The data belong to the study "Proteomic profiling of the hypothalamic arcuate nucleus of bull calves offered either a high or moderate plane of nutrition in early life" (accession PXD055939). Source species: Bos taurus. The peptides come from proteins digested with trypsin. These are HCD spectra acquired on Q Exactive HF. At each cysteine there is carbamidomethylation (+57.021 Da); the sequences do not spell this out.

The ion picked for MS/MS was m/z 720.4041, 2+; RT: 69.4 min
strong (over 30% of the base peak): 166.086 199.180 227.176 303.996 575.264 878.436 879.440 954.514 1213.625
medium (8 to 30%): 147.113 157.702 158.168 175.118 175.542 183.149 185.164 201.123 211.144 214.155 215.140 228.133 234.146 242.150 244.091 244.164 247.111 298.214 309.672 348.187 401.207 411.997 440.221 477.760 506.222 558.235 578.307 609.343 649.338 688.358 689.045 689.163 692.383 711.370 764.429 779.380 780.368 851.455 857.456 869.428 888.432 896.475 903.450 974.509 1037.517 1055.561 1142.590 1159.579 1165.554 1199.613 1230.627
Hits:
1. LLASTPPEEILEK 0.99
Modifications: none
Theoretical neutral mass: 1438.7919 Da
Precursor error: +1.2 ppm
Share of listed intensity explained: 28%
Cleavages seen: 6 of 12
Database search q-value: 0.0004
Precursor neutral mass: 1438.794 Da
Order not fixed by the main ion series: P7-E12
Fragment matches:
147.113	y1
199.180	a2
227.176	b2
298.214	b3
477.760	y8 2+
857.456	y7
954.514	y8
1055.561	y9
1142.590	y10
1213.625	y11